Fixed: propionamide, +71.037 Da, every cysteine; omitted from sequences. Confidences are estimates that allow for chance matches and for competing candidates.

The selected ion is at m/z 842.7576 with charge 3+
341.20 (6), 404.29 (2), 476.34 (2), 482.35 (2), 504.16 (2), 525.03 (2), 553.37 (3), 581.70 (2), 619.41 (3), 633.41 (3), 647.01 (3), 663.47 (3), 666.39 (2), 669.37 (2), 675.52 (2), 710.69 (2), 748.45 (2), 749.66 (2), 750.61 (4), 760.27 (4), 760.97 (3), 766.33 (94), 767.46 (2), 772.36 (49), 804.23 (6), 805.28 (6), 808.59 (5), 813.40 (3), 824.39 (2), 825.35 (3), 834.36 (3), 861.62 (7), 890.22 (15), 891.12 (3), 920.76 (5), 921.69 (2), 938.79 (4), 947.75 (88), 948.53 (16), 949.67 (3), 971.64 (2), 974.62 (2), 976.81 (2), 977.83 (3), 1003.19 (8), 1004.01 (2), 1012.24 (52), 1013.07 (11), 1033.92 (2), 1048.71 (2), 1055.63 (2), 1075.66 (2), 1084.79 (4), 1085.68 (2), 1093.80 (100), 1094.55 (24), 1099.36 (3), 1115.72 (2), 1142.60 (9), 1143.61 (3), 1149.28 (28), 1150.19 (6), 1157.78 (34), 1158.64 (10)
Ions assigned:
* 619.41 = y5
* 834.36 = y7 +SK
* 647.01 = y11++
* 861.62 = y14++ +DWQ
* 890.22 = y15++ +G
* 947.75 = y16++ +N[Deamidated]
* 1012.24 = y17++ +E
* 1093.80 = y18++ +Y
* 1157.78 = y19++ +Q
* 772.36 = y19+++
* 633.41 = b5
* 1003.19 = b17++ or y17-H2O++
Candidate sequences:
1) LVQYEN[Deamidated]GDWQMLVDSKPYVIK: secure, 98%
PTMs: deamidation on N6
Molecular formula: C116H176N26O35S
Monoisotopic mass: 2525.2512 Da
Error: -0.1 ppm
Intensity explained: 53%
Bonds covered: 9 of 20
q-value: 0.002
Measured neutral mass: 2525.251 Da

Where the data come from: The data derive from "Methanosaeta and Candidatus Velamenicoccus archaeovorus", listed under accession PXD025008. Sample details: run type: fraction series; organism: Methanosaeta and Candidatus Velamenicoccus archaeovorus (enrichment culture); material: cells; medium: methanogenic medium with limonene as carbon source; extract: 10 000 S pellet (10kS cells); fraction: gel slice 04. Protein digestion was performed with trypsin. The peptide ions were fragmented by CID; the mass spectrometer was LTQ Orbitrap Velos. Fragments were measured at unit resolution, so match them within 0.5 m/z.